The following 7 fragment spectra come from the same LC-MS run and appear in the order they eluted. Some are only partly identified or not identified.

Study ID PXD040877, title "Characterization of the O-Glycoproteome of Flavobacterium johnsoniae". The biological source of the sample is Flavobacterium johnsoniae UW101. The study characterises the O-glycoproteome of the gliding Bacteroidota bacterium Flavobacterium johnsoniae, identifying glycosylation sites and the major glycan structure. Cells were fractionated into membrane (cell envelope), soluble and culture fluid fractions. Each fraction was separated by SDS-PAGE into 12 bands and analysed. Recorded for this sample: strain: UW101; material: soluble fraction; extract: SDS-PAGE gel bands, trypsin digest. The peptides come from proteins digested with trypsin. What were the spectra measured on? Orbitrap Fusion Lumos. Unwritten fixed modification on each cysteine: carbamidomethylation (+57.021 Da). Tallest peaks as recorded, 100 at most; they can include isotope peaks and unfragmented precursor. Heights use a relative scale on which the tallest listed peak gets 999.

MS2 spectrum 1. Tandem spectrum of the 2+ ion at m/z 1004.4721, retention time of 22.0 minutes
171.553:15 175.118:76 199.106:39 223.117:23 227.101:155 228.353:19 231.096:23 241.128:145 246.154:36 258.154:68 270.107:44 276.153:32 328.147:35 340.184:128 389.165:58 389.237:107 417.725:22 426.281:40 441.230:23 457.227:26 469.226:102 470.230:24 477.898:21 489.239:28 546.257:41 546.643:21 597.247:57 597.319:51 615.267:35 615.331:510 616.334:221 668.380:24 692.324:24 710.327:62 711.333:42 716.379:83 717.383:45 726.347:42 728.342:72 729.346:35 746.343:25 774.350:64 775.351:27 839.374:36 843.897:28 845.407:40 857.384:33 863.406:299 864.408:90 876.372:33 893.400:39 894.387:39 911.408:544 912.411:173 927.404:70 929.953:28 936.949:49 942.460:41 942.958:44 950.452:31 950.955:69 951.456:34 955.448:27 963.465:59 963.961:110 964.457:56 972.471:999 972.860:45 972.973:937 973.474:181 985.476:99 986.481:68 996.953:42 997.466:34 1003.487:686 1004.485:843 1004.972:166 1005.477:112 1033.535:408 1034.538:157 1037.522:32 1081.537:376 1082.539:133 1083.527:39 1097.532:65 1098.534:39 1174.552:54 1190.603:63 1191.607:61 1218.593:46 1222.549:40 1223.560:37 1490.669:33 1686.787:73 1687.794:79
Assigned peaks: 972.471 = prec-CH4SO^2; 972.973 = prec-CH4SO^2 M+1; 911.408 = y(9); 1033.535 = b(10)-CH4SO; 973.474 = prec-CH4SO^2 M+2; 912.411 = y(9) M+1; 1034.538 = b(10)-CH4SO M+1; 241.128 = b(2)-NH3; 1687.794 = y(17)-CH4SO M+1; 175.118 = y(1); 1686.787 = y(17)-CH4SO; 258.154 = b(2); 1097.532 = b(10); 774.350 = y(8); 546.257 = y(6); 1222.549 = y(12); 893.400 = y(9)-H2O; 1098.534 = b(10) M+1; 894.387 = y(9)-NH3; 1223.560 = y(12) M+1; 1490.669 = y(15)-CH4SO; 489.239 = y(5); 775.351 = y(8) M+1
Assignment: TRPVAM[+15.9949]NPVDHPMGGGE[+14.0157]GR
Confidence in the match: 0.30

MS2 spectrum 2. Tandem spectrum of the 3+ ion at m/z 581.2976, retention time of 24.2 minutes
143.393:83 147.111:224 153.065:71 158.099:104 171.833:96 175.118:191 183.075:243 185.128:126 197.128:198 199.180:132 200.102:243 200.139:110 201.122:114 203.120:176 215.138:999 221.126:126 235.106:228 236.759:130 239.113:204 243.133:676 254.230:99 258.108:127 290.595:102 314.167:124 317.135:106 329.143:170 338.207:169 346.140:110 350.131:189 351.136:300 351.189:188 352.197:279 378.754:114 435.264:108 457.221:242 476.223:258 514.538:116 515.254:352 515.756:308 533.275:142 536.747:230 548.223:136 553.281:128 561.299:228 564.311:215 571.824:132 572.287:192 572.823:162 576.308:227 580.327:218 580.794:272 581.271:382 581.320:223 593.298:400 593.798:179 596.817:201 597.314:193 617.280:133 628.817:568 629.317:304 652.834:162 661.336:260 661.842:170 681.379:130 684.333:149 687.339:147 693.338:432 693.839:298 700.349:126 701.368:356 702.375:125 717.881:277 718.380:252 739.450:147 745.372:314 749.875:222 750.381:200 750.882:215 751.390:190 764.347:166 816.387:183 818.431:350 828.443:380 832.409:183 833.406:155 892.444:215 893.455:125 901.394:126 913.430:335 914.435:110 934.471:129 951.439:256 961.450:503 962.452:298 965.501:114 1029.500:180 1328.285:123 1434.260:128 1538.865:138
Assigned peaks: 215.138 = a(2); 243.133 = b(2); 628.817 = y(11)^2; 693.338 = y(12)^2; 593.298 = y(10)^2; 828.443 = y(7)-CH4SO; 515.254 = y(8)^2; 745.372 = y(6); 515.756 = y(8)^2 M+1; 629.317 = y(11)^2 M+1; 693.839 = y(12)^2 M+1; 717.881 = y(13)-CH4SO^2; 661.336 = y(12)-CH4SO^2; 718.380 = y(13)-CH4SO^2 M+1; 561.299 = y(10)-CH4SO^2; 147.111 = y(1); 749.875 = y(13)^2; 750.882 = y(13)^2 M+2; 892.444 = y(7); 596.817 = y(11)-CH4SO^2; 750.381 = y(13)^2 M+1; 597.314 = y(11)-CH4SO^2 M+1; 751.390 = y(13)^2 M+3; 1029.500 = y(8); 593.798 = y(10)^2 M+1; 661.842 = y(12)-CH4SO^2 M+1; 338.207 = b(3)-H2O; 684.333 = y(12)-H2O^2; 681.379 = y(6)-CH4SO; 258.108 = int. EAG; 893.455 = y(7) M+1; 314.167 = int. LEA; 965.501 = y(8)-CH4SO
Assignment: ELLEAGVHFGHM[+15.9949]TRK via the M+1 peak
Confidence in the match: 0.95
Formula: C76H121N23O22S
Cleavages seen: 8 of 14

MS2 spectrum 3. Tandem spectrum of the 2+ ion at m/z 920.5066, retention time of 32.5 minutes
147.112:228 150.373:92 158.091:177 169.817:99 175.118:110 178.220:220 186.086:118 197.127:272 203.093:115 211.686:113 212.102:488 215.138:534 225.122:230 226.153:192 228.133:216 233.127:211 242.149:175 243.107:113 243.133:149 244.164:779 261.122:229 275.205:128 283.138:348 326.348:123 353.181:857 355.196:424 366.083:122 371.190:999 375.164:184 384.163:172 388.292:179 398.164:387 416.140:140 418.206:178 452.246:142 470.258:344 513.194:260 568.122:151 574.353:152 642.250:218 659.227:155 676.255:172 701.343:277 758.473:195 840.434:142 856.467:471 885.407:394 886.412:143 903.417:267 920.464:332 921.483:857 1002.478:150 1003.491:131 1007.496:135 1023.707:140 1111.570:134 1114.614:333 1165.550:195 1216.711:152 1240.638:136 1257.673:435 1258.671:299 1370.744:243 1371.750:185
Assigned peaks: 371.190 = b(3); 353.181 = b(3)-H2O; 215.138 = a(2); 1257.673 = y(11); 470.258 = b(4); 1114.614 = y(10); 1258.671 = y(11) M+1; 1370.744 = y(12); 225.122 = b(2)-H2O; 147.112 = y(1); 758.473 = y(7); 1371.750 = y(12) M+1; 388.292 = y(3); 574.353 = y(5); 243.133 = b(2); 840.434 = b(7); 452.246 = b(4)-H2O; 1240.638 = y(11)-NH3
Assignment: EIQVIE[+14.0157]NNQALADKLK
Confidence in the match: 0.90
Formula: C80H138N22O27
Error: -6.3 ppm
Cleavages seen: 10 of 15

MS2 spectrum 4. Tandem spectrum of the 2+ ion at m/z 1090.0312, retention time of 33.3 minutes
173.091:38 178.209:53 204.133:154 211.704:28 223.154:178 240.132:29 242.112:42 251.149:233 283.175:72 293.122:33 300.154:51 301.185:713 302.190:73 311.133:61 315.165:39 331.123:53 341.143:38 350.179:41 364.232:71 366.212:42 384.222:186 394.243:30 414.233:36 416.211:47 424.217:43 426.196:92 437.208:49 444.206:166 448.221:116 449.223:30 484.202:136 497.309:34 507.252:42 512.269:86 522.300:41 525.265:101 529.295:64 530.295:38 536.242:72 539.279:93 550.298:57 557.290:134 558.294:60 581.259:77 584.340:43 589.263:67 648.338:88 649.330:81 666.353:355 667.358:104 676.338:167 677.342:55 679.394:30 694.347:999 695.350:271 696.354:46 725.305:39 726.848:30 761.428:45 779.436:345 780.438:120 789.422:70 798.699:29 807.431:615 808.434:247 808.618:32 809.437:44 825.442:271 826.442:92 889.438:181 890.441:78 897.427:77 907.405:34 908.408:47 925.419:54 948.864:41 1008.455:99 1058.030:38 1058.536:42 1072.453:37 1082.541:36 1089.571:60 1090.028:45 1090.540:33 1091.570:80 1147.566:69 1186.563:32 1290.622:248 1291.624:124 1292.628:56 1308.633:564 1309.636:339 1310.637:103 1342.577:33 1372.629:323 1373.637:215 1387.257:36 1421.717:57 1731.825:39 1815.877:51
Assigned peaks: 694.347 = b(7); 301.185 = y(3); 807.431 = b(8); 1308.633 = y(13)-CH4SO; 666.353 = a(7); 779.436 = a(8); 1309.636 = y(13)-CH4SO M+1; 1372.629 = y(13); 695.350 = b(7) M+1; 825.442 = y(9)-CH4SO; 1290.622 = b(12); 808.434 = b(8) M+1; 251.149 = int. IH; 1373.637 = y(13) M+1; 384.222 = y(4)-CH4SO; 889.438 = y(9); 223.154 = int. IH-CO; 676.338 = b(7)-H2O; 444.206 = b(5); 204.133 = y(2); 484.202 = int. PENE[+14.0157]; 557.290 = b(6); 1291.624 = b(12) M+1; 780.438 = a(8) M+1; 448.221 = y(4); 667.358 = a(7) M+1; 1310.637 = y(13)-CH4SO M+2; 539.279 = b(6)-H2O; 426.196 = b(5)-H2O; 826.442 = y(9)-CH4SO M+1; 648.338 = y(6); 890.441 = y(9) M+1; 302.190 = y(3) M+1; 283.175 = y(3)-H2O; 364.232 = int. IHI; 789.422 = b(8)-H2O; 1147.566 = b(11); 589.263 = int. PGSSIM[+15.9949]; 529.295 = a(6); 558.294 = b(6) M+1; 1421.717 = y(14)-CH4SO; 1292.628 = b(12) M+2; 677.342 = b(7)-H2O M+1; 300.154 = int. IGE; 437.208 = int. GEIH; 416.211 = a(5); 696.354 = b(7) M+2; 1090.028 = prec^2; 809.437 = b(8) M+2; 584.340 = y(6)-CH4SO; 1058.536 = prec-CH4SO^2 M+1; 242.112 = int. PGS; 315.165 = b(4); 530.295 = a(6) M+1; 341.143 = int. PEN; 1058.030 = prec-CH4SO^2; 1082.541 = y(11)-CH4SO; 497.309 = y(5)-CH4SO; 449.223 = y(4) M+1; 240.132 = b(3)-H2O
Assignment: SGIGEIHIPENE[+14.0157]PGSSIM[+15.9949]PGK
Confidence in the match: 0.85
Formula: C93H151N25O33S
Error: -6.8 ppm
Cleavages seen: 11 of 20

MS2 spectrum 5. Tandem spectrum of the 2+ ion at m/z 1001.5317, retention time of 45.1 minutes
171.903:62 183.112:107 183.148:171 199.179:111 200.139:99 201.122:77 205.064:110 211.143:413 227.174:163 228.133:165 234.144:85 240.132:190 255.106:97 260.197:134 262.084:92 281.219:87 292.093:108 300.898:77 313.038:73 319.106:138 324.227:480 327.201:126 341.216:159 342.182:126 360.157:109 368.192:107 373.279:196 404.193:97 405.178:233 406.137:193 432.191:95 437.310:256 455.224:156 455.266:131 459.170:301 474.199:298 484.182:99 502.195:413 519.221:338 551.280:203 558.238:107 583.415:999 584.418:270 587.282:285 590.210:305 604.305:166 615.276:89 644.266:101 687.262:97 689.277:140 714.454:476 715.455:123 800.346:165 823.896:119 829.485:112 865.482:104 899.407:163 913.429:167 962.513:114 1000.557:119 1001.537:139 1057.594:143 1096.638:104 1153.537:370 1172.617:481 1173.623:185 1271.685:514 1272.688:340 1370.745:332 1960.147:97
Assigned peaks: 583.415 = y(5); 1271.685 = y(11); 1172.617 = y(10); 324.227 = int. PLI; 714.454 = y(6); 502.195 = b(5)-NH3; 1272.688 = y(11) M+1; 519.221 = b(5); 1370.745 = y(12); 459.170 = int. N[+0.9840]DLD; 584.418 = y(5) M+1; 437.310 = int. PLII; 405.178 = b(4); 373.279 = y(3); 406.137 = int. SGM[+15.9949]N; 240.132 = b(3)-H2O; 1173.623 = y(10) M+1; 455.224 = b(5)-CH4SO; 1057.594 = y(9); 319.106 = int. GM[+15.9949]N; 260.197 = y(2); 455.266 = int. MPLI; 342.182 = int. MPL; 327.201 = int. NLV; 715.455 = y(6) M+1; 829.485 = y(7); 360.157 = int. LDM; 292.093 = int. SGM[+15.9949]; 183.112 = b(2)-H2O; 432.191 = int. GM[+15.9949]NL; 615.276 = b(6)-NH3; 201.122 = b(2)
Assignment: LSGM[+15.9949]NLVVN[+0.9840]DLDMPLIIK
Confidence in the match: 0.99
Formula: C88H152N20O28S2
Error: -1.9 ppm
Cleavages seen: 12 of 17

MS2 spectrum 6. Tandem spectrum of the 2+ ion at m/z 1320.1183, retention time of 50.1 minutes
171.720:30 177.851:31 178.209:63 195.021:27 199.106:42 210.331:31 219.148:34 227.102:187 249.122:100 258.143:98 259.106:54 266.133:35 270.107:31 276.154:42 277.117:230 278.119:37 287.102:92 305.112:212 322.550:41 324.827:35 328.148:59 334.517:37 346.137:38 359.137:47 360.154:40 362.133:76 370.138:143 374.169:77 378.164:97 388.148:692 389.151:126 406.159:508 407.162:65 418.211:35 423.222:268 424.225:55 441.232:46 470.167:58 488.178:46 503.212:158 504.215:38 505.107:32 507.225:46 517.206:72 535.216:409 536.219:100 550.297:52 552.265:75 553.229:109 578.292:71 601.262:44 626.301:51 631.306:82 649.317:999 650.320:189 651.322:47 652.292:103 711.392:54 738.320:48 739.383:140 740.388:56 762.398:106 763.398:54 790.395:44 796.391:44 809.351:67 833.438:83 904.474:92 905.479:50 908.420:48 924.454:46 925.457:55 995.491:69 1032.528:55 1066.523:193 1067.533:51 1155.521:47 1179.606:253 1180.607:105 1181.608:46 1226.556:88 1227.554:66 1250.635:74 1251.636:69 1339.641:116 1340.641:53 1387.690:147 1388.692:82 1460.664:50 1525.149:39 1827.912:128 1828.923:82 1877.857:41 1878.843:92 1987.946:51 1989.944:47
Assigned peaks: 649.317 = y(5); 388.148 = b(3)-H2O; 406.159 = b(3); 535.216 = b(4)-H2O; 423.222 = y(3); 1179.606 = y(10); 277.117 = a(2); 305.112 = b(2); 650.320 = y(5) M+1; 227.102 = int. PE; 503.212 = int. PEFE; 1387.690 = y(12); 1827.912 = y(16); 389.151 = b(3)-H2O M+1; 553.229 = b(4); 762.398 = y(6); 1180.607 = y(10) M+1; 652.292 = b(5); 249.122 = int. FT; 536.219 = b(4)-H2O M+1; 258.143 = y(2)-H2O; 378.164 = a(3); 904.474 = y(8); 287.102 = b(2)-H2O; 833.438 = y(7); 1388.692 = y(12) M+1; 1828.923 = y(16) M+1; 631.306 = y(5)-H2O; 374.169 = int. PEF; 552.265 = y(4); 1250.635 = y(11); 578.292 = int. PTELH; 1251.636 = y(11) M+1; 407.162 = b(3) M+1; 328.148 = int. PTE; 1032.528 = y(9); 424.225 = y(3) M+1; 763.398 = y(6) M+1; 1987.946 = y(17); 1460.664 = b(12); 905.479 = y(8) M+1; 359.137 = int. CPT; 651.322 = y(5) M+2; 1181.608 = y(10) M+2; 441.232 = int. PTEL; 488.178 = int. CPTE; 276.154 = y(2); 199.106 = int. PT; 1877.857 = b(16); 504.215 = int. PEFE M+1; 278.119 = a(2) M+1
Assignment: [+42.0106]-DFTFVCPTELHAFQAALPEFEK
Confidence in the match: 0.90
Formula: C123H175N27O36S
Error: -7.3 ppm
Cleavages seen: 16 of 21

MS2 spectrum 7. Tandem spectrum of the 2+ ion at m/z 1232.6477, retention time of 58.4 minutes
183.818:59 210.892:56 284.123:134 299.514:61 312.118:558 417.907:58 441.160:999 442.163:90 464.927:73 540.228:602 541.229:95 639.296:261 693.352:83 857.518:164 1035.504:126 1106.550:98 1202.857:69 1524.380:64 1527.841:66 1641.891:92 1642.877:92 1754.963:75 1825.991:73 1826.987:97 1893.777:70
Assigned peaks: 441.160 = b(4); 540.228 = b(5); 312.118 = b(3); 639.296 = b(6); 857.518 = y(7); 284.123 = a(3); 1826.987 = y(16) M+1; 541.229 = b(5) M+1; 1641.891 = y(14); 442.163 = b(4) M+1; 1754.963 = y(15); 1825.991 = y(16); 1527.841 = y(13)
Assignment: DN[-17.0265]VEVVAINDLLDVDHLAYLLK
Confidence in the match: 0.40